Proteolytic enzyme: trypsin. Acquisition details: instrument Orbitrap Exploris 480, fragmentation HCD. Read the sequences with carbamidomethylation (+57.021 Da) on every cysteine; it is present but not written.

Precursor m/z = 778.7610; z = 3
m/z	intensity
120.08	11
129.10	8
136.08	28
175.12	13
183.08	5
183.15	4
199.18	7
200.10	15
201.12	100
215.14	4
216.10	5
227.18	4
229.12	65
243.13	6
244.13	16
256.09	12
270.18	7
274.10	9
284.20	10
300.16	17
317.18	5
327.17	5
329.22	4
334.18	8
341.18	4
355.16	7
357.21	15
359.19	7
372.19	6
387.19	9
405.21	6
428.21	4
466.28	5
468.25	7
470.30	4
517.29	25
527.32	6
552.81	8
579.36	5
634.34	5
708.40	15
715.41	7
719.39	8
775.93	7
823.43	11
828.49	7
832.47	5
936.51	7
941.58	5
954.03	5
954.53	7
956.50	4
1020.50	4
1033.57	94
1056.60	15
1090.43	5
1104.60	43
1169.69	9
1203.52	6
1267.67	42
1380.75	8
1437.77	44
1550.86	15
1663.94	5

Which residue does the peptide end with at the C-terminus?
That is arginine (R).

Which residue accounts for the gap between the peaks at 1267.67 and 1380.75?
The spacing of 113.08 matches leucine or isoleucine (L/I), whose residue mass is 113.08.

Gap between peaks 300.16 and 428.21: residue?
With a residue mass of 128.06, glutamine (Q) matches the gap of 128.05.

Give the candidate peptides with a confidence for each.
{"DLAQSGVIIGLYAPLDEIYKR": "99%"}

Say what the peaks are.
  175.12 y(1)+
  466.28 y(3)+
  579.36 y(4)+
  708.40 y(5)+
  823.43 y(6)+
  936.51 y(7)+
  1033.57 y(8)+
  517.29 y(8)++
  1104.60 y(9)+
  552.81 y(9)++
  1267.67 y(10)+
  634.34 y(10)++
  1380.75 y(11)+
  1437.77 y(12)+
  719.39 y(12)++
  1550.86 y(13)+
  775.93 y(13)++
  1663.94 y(14)+
  832.47 y(14)++
  954.03 y(17)++
  229.12 b(2)+
  300.16 b(3)+
  428.21 b(4)+
  954.53 b(10)+
  201.12 a(2)+
  199.18 int II-CO
  200.10 int AQ
  215.14 int EI-CO
  216.10 int QS
  227.18 int II
  243.13 int EI
  244.13 int SGV
  270.18 int GVI
  284.20 int IIG
  334.18 int GLY
  357.21 int SGVI
  372.19 int QSGV
  405.21 int GLYA
  136.08 immonium Y
Probable second peptide in the scan: DTGLIDLINNVQLK (2+, m/z 778.44): b(3)+ 274.10, b(4)+ 387.19, y(6)+ 715.41, y(7)+ 828.49, y(8)+ 941.58, y(9)+ 1056.60, y(10)+ 1169.69